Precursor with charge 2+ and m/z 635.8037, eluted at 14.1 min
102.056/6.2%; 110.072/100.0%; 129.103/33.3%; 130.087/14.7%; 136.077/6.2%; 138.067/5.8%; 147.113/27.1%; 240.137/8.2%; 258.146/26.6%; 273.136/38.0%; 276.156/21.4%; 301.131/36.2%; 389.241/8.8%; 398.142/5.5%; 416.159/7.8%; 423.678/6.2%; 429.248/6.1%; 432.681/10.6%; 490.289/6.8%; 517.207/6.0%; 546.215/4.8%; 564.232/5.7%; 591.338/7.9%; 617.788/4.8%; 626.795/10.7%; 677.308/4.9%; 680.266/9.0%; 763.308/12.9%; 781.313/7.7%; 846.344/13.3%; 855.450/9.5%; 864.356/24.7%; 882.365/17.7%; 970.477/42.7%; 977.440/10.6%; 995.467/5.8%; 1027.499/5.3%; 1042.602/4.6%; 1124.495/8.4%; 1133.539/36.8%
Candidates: {"HYDTYTTIEK": "99%"}
Monoisotopic mass: 1269.5877 Da | Precursor mass error: +4.0 ppm | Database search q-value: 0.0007 | From protein: DRTGG domain-containing protein (SAMN02745219_01242, A0A1M6EMC6) | Peptide ends: one end was not made by the enzyme
Peaks accounted for:
102.056/6.2% [immonium E]; 110.072/100.0% [immonium H]; 129.103/33.3% [y1-H2O+]; 130.087/14.7% [y1-NH3+]; 136.077/6.2% [immonium Y]; 138.067/5.8% [?]; 147.113/27.1% [y1+]; 240.137/8.2% [?]; 258.146/26.6% [y2-H2O+]; 273.136/38.0% [a2+]; 276.156/21.4% [y2+]; 301.131/36.2% [b2+]; 389.241/8.8% [y3+]; 398.142/5.5% [?]; 416.159/7.8% [b3+]; 423.678/6.2% [?]; 429.248/6.1% [?]; 432.681/10.6% [b7-H2O++]; 490.289/6.8% [y4+]; 517.207/6.0% [b4+]; 546.215/4.8% [?]; 564.232/5.7% [?]; 591.338/7.9% [y5+]; 617.788/4.8% [?]; 626.795/10.7% [precursor-H2O++]; 677.308/4.9% [?]; 680.266/9.0% [b5+]; 763.308/12.9% [b6-H2O+]; 781.313/7.7% [b6+]; 846.344/13.3% [?]; 855.450/9.5% [y7+]; 864.356/24.7% [b7-H2O+]; 882.365/17.7% [b7+]; 970.477/42.7% [y8+]; 977.440/10.6% [b8-H2O+]; 995.467/5.8% [?]; 1027.499/5.3% [?]; 1042.602/4.6% [?]; 1124.495/8.4% [b9+]; 1133.539/36.8% [y9+]

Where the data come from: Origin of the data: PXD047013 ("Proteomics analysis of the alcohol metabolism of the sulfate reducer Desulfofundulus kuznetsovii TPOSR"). Source organism: Desulfofundulus sp. TPOSR. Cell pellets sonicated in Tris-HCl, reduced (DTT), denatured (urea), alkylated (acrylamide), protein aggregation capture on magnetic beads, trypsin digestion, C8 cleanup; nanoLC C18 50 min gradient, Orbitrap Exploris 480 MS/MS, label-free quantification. Conditions of this sample: strain: TPOSR (DSM 110707); genome: GCF_011393055.1; material: cells; treatment: lactate (20 mM) as electron donor; time: mid-exponential phase. Protein digestion was performed with trypsin. Recorded with HCD fragmentation (instrument: Orbitrap Exploris 480).